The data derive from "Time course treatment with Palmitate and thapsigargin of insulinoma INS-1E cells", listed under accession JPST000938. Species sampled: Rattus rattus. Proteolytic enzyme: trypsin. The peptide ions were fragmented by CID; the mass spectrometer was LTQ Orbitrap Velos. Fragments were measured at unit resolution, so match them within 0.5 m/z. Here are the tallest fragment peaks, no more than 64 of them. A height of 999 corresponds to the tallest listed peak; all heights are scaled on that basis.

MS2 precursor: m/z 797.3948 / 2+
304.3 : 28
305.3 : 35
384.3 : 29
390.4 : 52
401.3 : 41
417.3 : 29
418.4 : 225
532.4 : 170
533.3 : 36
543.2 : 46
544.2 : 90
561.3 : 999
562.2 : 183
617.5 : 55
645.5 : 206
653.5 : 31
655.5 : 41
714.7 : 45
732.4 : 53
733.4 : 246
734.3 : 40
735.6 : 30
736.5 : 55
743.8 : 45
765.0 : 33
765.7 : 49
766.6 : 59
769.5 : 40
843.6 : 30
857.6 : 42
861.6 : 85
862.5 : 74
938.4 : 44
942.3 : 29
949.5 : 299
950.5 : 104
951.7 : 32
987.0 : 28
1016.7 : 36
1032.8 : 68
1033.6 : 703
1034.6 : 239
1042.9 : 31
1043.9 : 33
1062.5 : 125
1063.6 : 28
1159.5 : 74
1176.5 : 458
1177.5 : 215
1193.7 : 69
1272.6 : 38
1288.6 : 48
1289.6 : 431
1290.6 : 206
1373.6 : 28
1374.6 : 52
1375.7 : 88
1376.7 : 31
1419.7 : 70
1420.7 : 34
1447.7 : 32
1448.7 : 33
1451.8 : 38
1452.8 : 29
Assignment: [iTRAQ8plex]-INISEGN[Deamidated]C[Carbamidomethyl]PER, 0.99
Residues the ladder does not order: S4-E5, G6-N7
Peak labels:
y2: 304.3
y3: 401.3
y4: 561.3
y6: 733.4
y8: 949.5
y9: 1062.5
y10: 1176.5
b1: 418.4
b2: 532.4
b3: 645.5
b5: 861.6
b7: 1033.6
b8: 1193.7
b10: 1419.7
y3-NH3: 384.3
y4-H2O: 543.2
y4-NH3: 544.2
y10-NH3: 1159.5
b4-H2O: 714.7
b5-H2O: 843.6
b7-NH3: 1016.7
a1: 390.4
a3: 617.5
b2 iso1: 533.3
y4 iso1: 562.2
y6 iso1: 734.3
y8 iso1: 950.5
b7 iso1: 1034.6
y9 iso1: 1063.6
y10 iso1: 1177.5
b10 iso1: 1420.7